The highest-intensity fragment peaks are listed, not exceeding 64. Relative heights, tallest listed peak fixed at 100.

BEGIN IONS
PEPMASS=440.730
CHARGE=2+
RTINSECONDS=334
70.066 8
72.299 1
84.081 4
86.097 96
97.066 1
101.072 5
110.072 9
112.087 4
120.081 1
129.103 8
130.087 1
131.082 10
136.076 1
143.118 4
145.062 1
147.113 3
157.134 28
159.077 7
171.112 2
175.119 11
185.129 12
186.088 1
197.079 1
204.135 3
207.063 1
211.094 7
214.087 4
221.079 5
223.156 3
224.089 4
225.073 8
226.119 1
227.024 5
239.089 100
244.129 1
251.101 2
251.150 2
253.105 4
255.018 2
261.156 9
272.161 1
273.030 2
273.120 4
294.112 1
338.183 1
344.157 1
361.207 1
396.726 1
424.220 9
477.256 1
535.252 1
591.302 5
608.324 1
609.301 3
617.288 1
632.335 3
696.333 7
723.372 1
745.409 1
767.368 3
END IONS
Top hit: LASGQYGGK (0.99)
Molecular formula: C38H61N11O13
Matched intensity: 51%
Bonds covered: 7 of 8
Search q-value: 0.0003
Neutral mass: 879.445 Da
Fragment assignments:
imm K-NH3: 84.081
imm L/I: 86.097
imm Q: 101.072
y1-H2O: 129.103
y1-NH3: 130.087
internal-AS-CO: 131.082
imm Y: 136.076
internal-SG: 145.062
y1: 147.113
a2: 157.134
internal-AS: 159.077
b2: 185.129
internal-GQ: 186.088
y2: 204.135
y3-NH3: 244.129
y3: 261.156
b3: 272.161
internal-SGQ: 273.120
internal-ASGQ: 344.157
y4: 424.220
y5-NH3: 535.252
y6: 609.301
y7: 696.333
y8: 767.368

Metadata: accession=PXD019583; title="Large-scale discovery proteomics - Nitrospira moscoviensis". Sampled organism(s): Nitrospira moscoviensis. The sample: strain: M-1; genome: NZ_CP011801.1; material: cells; medium: NOB mineral salts medium with nitrite; setting: membrane bioreactor, steady state; extract: membrane protein fraction (DDM solubilised). The protease here was trypsin. MS instrument: Q Exactive.